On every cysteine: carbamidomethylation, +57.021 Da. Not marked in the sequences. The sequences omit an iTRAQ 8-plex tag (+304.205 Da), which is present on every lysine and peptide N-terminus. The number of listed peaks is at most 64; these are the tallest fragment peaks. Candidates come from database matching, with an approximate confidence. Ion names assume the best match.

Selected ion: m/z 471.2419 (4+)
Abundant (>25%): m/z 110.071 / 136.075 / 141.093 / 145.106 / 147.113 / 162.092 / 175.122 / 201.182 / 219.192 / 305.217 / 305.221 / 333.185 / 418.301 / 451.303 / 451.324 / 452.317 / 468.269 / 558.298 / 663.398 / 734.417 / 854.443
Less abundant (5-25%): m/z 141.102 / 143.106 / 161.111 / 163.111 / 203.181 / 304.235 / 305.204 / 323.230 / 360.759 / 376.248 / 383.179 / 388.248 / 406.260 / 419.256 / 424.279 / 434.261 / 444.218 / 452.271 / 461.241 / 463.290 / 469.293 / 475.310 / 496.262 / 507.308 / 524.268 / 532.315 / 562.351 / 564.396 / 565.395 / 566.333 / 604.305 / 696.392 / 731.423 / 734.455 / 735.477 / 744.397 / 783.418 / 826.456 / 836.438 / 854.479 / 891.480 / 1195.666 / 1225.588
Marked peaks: 110.071 -> immonium H | 136.075 -> immonium Y | 175.122 -> y1 | 333.185 -> y3 | 444.218 -> y4-NH3 | 461.241 -> y4 | 468.269 -> b1 | 496.262 -> b6++ | 558.298 -> y5 | 604.305 -> b8-H2O++ | 696.392 -> b3 | 744.397 -> y7 | 783.418 -> b4 | 826.456 -> a5 | 836.438 -> b5-H2O | 854.443 -> b5 | 891.480 -> y8
Candidates: {"YIDSAHFSVPQGTR": "very high, 99%"}
PTMs: only the fixed ones; Elemental formula: C77[13C]7H128N23[15N]O25; Monoisotopic mass: 1880.9688 Da; Share of listed intensity explained: 30%; Cleavages seen: 10 of 13; Order taken from the database: I2-D3, S8-V9, G12-T13

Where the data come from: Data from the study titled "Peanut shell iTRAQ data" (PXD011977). The sample derives from Arachis hypogaea. Experimental condition: run type: fraction series; material: shell; extract: high-pH reversed-phase peptide fraction; itraq channels: mixed treatment conditions. The proteins underwent trypsin digestion. Source instrument: TripleTOF 5600.